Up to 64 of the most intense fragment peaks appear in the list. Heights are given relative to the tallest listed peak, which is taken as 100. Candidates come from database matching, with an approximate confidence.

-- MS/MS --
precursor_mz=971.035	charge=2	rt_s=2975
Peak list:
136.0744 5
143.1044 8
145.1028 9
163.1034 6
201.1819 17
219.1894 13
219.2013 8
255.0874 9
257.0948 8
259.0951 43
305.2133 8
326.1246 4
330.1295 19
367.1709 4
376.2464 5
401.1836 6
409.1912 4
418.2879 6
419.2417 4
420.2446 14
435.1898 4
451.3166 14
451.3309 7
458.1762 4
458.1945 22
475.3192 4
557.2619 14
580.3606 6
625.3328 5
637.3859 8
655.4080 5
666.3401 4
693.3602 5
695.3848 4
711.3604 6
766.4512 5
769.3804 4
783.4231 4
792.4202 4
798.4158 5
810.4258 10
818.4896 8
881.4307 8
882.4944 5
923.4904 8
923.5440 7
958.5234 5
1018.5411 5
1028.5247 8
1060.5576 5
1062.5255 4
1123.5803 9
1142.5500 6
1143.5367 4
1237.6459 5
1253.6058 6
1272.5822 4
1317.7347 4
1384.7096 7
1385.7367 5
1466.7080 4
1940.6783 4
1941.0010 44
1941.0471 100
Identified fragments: 136.0744 (Y immonium) | 305.2133 (cleaved tag) | 420.2446 (b_1) | 451.3166 (y_1) | 655.4080 (y_3) | 693.3602 (b_4-18) | 711.3604 (b_4) | 792.4202 (b_5-18) | 810.4258 (b_5) | 1018.5411 (y_6) | 1123.5803 (b_8) | 1317.7347 (y_9) | 1941.0471 (p)
Interpretation: [iTRAQ8plex]-DGFSVIAEYFGK[iTRAQ8plex] (prob. 90%)
Matched intensity: 31% | Neutral mass: 1940.055 Da

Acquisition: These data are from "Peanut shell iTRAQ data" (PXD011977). Source species: Arachis hypogaea. The proteins underwent trypsin digestion. Instrument: TripleTOF 5600.